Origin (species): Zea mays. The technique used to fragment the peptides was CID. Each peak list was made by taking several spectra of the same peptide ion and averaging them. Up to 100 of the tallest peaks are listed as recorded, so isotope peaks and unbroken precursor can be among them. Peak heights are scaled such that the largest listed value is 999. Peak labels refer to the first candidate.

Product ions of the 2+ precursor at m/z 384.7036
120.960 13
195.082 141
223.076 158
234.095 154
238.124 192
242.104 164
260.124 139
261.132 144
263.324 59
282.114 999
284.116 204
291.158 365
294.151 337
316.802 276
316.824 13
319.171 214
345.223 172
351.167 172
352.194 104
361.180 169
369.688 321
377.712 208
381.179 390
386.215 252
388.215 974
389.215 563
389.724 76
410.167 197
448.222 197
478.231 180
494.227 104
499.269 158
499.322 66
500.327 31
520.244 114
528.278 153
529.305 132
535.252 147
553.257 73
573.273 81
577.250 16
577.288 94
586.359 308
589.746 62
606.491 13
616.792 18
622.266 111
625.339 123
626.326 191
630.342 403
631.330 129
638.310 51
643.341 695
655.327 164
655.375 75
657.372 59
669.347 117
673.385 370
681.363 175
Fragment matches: 282.114 b3, 388.215 y4, 389.215 y4 iso1, 381.179 b4, 291.158 y3, 294.151 int. GHV, 478.231 b5, 681.363 y7, 535.252 b6, 622.266 b7
Assignment: SGHVPGSK
Probability: 0.98
PTMs: none
Residues whose order the peaks leave open: G2-H3